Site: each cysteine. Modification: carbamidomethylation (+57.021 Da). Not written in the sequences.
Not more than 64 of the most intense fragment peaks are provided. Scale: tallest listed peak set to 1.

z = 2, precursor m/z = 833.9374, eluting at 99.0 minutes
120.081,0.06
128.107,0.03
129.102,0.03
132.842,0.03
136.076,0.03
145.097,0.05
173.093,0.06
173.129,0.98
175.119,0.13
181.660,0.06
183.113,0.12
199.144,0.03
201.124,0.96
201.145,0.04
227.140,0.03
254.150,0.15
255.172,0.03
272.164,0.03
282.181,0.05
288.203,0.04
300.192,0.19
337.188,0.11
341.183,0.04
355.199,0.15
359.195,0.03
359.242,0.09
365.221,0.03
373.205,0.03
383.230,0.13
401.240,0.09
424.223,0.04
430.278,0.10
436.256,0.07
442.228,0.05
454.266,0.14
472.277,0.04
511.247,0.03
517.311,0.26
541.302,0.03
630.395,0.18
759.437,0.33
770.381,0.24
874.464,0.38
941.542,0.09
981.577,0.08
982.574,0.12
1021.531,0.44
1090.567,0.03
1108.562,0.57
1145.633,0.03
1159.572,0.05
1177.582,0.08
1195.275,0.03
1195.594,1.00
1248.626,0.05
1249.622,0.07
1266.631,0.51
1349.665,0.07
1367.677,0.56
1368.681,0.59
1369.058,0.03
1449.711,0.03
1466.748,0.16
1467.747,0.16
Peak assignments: 1195.594 [y11], 173.129 [a2], 201.124 [b2], 1368.681 [y13 isotope], 1108.562 [y10], 1367.677 [y13], 1266.631 [y12], 1021.531 [y9], 874.464 [y8], 759.437 [y7], 517.311 [y5], 300.192 [b3], 630.395 [y6], 1467.747 [y14 isotope], 1466.748 [y14], 454.266 [b5-H2O], 383.230 [b4-H2O], 175.119 [y1], 183.113 [b2-H2O], 430.278 [y4], 401.240 [b4], 359.242 [y3], 1177.582 [y11-H2O], 1349.665 [y13-H2O], 1249.622 [y12-H2O isotope], 120.081 [immonium F], 173.093 [int. TA], 282.181 [b3-H2O], 145.097 [int. TA-CO], 1248.626 [y12-H2O], 288.203 [y2], 472.277 [b5], 541.302 [b6-H2O], 1449.711 [y14-NH3], 199.144 [int. VV], 359.195 [int. VTAS]
Match: TVVTASSFDELSAALR
Assignment confidence: 99%
PTMs: none
Theoretical neutral mass: 1665.8574 Da
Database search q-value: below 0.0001
Protein: Mycolipanoate synthase (msl3, A0A089QRB9)
Protein positions: 502-517
Organism: Mycobacterium tuberculosis
Neutral mass: 1665.860 Da

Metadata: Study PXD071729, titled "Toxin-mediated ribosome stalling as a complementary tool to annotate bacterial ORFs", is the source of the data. Sample species: Mycobacterium tuberculosis H37Rv. Proteolysis: trypsin. The peptides were measured on Orbitrap Eclipse.